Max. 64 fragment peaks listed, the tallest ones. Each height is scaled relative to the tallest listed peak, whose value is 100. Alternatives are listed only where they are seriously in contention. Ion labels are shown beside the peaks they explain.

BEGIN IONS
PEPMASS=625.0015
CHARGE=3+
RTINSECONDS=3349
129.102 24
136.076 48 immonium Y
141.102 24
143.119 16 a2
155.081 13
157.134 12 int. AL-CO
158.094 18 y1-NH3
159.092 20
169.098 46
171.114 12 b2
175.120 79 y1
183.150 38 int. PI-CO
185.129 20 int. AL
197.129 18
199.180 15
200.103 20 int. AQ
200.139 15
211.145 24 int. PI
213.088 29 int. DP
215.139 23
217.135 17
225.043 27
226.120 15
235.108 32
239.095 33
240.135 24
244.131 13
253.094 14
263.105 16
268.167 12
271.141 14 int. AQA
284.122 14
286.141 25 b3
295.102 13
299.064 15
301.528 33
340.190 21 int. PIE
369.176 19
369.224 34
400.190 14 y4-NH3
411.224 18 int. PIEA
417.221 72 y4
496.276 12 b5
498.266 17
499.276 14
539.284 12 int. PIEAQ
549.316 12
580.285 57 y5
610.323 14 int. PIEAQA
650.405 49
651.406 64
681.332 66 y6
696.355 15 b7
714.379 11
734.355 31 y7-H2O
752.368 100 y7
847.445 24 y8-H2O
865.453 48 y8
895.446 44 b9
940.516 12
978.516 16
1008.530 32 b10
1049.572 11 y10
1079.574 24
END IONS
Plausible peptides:
  LGDPIEAQALLATYGQGR, 0.50
  LGDPIEAQALIATYGQGR, 0.50
Mass alone cannot separate the I and L versions.

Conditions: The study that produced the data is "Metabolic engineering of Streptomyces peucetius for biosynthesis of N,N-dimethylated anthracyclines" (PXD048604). Species: Streptomyces peucetius subsp. caesius. The proteins underwent trypsin digestion. Tandem mass spectra were obtained on Q Exactive HF by means of HCD fragmentation.